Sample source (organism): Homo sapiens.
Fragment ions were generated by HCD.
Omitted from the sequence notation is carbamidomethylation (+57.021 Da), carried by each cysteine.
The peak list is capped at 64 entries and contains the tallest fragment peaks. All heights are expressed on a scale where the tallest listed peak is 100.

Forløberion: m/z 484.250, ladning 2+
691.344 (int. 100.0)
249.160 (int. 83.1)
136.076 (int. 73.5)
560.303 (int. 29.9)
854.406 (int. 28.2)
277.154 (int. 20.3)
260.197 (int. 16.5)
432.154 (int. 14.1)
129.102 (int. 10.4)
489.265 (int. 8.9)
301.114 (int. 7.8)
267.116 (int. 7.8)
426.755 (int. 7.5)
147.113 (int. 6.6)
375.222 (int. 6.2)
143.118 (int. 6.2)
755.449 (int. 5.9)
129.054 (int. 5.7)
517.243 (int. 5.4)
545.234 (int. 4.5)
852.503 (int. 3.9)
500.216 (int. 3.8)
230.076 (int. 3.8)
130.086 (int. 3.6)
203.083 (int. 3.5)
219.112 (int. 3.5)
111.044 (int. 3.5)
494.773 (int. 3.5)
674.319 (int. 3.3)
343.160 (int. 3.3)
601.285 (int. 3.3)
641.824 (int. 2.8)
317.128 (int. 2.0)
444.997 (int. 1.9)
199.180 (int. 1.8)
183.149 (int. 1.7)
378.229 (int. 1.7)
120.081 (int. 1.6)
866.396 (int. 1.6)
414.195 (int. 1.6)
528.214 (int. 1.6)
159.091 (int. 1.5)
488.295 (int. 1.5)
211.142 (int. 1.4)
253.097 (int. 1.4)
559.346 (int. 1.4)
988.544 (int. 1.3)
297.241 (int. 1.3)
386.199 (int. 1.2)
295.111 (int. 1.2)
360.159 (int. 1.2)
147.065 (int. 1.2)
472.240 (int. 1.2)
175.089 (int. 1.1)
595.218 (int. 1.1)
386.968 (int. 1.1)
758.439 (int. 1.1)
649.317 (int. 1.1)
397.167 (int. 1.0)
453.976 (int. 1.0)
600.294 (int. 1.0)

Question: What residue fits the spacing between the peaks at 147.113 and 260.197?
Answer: gap=113.084; residue=leucine or isoleucine (L/I); residue mass=113.084

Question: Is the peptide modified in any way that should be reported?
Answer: No, none to report.

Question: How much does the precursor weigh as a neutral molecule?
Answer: (m/z − 1.00728) × 2 = 966.485 Da.

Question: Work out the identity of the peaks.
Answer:
* 129.102 = y1-H2O
* 130.086 = y1-NH3
* 136.076 = Y immonium
* 147.113 = y1
* 175.089 = internal MA-CO
* 203.083 = internal MA
* 230.076 = internal ND
* 249.160 = a2
* 260.197 = y2
* 267.116 = internal YM-CO
* 277.154 = b2
* 295.111 = internal YM
* 301.114 = internal AND
* 317.128 = internal MAN
* 343.160 = internal NDL
* 375.222 = y3
* 414.195 = internal ANDL
* 432.154 = internal MAND
* 472.240 = y4-NH3
* 489.265 = y4
* 560.303 = y5
* 674.319 = y6-NH3
* 691.344 = y6
* 854.406 = y7

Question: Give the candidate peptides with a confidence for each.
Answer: LYMANDLK
Reliability: secure
Other candidates: -

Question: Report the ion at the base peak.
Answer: At m/z 691.344 the ion is y6, which denotes the last 6 residues (MANDLK), charge 1+.

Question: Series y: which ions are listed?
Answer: y1, y2, y3, y4, y5, y6 and y7.

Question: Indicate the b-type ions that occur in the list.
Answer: b2.